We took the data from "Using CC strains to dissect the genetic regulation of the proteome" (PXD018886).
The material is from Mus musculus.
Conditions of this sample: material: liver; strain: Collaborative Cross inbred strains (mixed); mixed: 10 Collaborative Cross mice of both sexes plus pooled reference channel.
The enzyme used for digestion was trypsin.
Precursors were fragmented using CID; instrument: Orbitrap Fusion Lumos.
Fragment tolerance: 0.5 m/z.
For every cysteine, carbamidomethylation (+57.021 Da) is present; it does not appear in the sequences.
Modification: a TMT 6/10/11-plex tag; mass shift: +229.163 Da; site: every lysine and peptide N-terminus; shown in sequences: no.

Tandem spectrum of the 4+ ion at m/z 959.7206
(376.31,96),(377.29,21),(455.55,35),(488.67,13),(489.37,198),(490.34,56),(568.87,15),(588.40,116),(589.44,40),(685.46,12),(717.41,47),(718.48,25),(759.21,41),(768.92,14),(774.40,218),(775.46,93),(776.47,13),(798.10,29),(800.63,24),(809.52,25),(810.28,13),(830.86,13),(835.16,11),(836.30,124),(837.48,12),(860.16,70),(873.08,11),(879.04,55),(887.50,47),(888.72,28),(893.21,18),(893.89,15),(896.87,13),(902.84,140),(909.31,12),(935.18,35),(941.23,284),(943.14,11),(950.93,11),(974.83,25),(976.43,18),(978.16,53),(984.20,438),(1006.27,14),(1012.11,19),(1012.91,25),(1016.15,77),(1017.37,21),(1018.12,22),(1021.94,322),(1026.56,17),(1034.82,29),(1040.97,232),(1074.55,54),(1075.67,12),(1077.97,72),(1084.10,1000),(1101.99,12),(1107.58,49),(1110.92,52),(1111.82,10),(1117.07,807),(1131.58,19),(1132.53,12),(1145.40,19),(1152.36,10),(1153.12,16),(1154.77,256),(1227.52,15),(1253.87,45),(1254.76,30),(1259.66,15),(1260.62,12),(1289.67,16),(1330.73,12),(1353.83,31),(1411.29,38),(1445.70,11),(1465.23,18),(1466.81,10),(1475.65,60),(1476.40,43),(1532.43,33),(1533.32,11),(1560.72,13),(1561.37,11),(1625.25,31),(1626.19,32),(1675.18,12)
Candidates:
  RQHEEPESFFTWFTDHSDAGADELGEVIK: 99%
Calculated mass: 3834.8531 Da
Precursor mass error: +0.0 ppm
Protein: Protein SET (Set, Q9EQU5)
Residues: 193-221
Species: Mus musculus
Precursor neutral mass: 3834.853 Da
Order not shown by the fragments: R1-T11, W12-D15, H16-D18, A19-E23
Interpreted peaks:
* 376.31 = y1
* 377.29 = y1 13C
* 489.37 = y2
* 490.34 = y2 13C
* 588.40 = y3
* 589.44 = y3 13C
* 717.41 = y4
* 718.48 = y4 13C
* 774.40 = y5
* 775.46 = y5 13C
* 809.52 = b11^2+
* 836.30 = b18^3+
* 887.50 = y6
* 902.84 = b12^2+ or b21^3+
* 984.20 = b23^3+
* 1021.94 = b24^3+
* 1084.10 = b15^2+
* 1107.58 = a7
* 1475.65 = b23^2+